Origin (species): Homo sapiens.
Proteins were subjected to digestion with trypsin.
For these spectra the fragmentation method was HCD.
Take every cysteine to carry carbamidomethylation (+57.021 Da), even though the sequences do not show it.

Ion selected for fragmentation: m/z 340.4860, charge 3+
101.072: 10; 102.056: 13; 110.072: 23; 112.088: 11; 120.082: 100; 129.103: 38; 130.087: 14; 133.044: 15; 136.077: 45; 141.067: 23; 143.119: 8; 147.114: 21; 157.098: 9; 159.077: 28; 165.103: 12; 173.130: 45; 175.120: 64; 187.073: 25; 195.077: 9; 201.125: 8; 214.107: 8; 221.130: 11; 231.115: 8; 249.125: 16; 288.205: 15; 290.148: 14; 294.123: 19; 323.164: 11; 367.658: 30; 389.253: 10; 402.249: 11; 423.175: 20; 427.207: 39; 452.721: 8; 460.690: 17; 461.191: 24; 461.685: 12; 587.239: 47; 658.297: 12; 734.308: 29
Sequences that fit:
1. VGEFCHN(+0.98)R 99%
Modifications: deamidation on N7; Cleavages seen: 7 of 7; Organism: Homo sapiens; Measured neutral mass: 1018.436 Da; Order taken from the database: none
Matched peaks: immonium E 102.056, immonium H 110.072, immonium R-NH3 112.088, immonium F 120.082, a2 129.103, immonium C(cam) 133.044, b2 157.098, int GE-CO 159.077, y1 175.120, int GE 187.073, y3^2 214.107, y2 290.148, y4^2 294.123, y5^2 367.658, y6-H2O^2 423.175, y3 427.207, y7^2 460.690, y4 587.239, y5 734.308